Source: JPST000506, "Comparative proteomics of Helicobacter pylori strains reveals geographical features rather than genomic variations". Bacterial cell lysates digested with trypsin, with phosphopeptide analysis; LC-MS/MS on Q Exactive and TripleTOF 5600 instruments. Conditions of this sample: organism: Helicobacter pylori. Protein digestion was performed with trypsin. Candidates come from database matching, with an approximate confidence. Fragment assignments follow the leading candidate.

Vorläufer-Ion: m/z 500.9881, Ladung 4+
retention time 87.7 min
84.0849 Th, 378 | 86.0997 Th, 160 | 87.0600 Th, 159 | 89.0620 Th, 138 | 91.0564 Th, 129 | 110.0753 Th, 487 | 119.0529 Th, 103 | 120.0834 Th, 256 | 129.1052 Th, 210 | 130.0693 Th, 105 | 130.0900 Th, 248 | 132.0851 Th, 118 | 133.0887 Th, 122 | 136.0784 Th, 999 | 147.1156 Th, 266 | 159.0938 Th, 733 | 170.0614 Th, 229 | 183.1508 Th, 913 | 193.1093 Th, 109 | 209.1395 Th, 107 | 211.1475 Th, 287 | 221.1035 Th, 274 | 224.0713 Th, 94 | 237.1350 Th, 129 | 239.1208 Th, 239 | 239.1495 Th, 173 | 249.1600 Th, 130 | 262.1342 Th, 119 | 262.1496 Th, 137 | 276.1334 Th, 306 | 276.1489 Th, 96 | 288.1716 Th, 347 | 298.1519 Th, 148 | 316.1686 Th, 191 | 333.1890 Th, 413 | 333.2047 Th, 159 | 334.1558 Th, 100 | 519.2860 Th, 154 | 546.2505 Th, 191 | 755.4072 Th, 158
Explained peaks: 147.1156 y(1) +K | 333.1890 y(2) +W | 519.2860 y(4) +SV | 755.4072 y(6) +HV | 211.1475 b(2) +PL | 546.2505 b(5) +YGD | 316.1686 y(2)-NH3 | 183.1508 a(2) | 136.0784 Imm-Y | 159.0938 Imm-W
Leading candidate: PLYGDNGSGM[Oxidation]HTHVSVWK, probability 70%
Observed mass: 1999.923 Da